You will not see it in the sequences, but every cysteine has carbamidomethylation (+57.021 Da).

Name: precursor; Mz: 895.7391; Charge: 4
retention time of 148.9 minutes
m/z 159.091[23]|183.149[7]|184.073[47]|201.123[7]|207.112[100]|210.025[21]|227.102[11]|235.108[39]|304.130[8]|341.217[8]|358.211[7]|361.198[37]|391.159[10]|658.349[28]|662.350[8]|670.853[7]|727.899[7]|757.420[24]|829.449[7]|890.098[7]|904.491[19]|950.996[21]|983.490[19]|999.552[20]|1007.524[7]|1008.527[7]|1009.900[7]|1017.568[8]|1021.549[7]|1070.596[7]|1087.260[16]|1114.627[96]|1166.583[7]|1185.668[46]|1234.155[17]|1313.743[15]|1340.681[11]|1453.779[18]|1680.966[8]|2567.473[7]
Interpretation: SFSSFSALRPFLIILWSDQAKAPLFVGRVTEP
Estimated confidence: fairly high, 90%
Modifications: none
Monoisotopic mass: 3578.9290 Da
Error: -0.5 ppm
Matched intensity: 71%
Cleavages seen: 13 of 31
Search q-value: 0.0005
Protein match: Plasma protease C1 inhibitor isoform X1 (LOC106609962, A0ABM3F5N5)
Taxon: Salmo salar
Precursor neutral mass: 3578.927 Da
Order not shown by the fragments: S1-F2, S3-R9, P10-L12, W16-A20, G27-P32
Peak labels: Imm-W at 159.091 | int VT at 201.123 | a2 at 207.112 | y2-H2O at 227.102 | b2 at 235.108 | b3-H2O at 304.130 | int PFL at 358.211 | b4-H2O at 391.159 | y6 at 658.349 | b12-NH3^2 at 662.350 | b12^2 at 670.853 | y7 at 757.420 | y8 at 904.491 | y17^2 at 950.996 | b9 at 983.490 | y9-H2O at 999.552 | y18^2 at 1007.524 | y9 at 1017.568 | y10 at 1114.627 | y11 at 1185.668 | y12 at 1313.743 | b12 at 1340.681 | b13 at 1453.779

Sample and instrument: Sample species: Salmo salar. Experimental condition: material: blood plasma. Digestion was done with trypsin. Instrument = Q Exactive.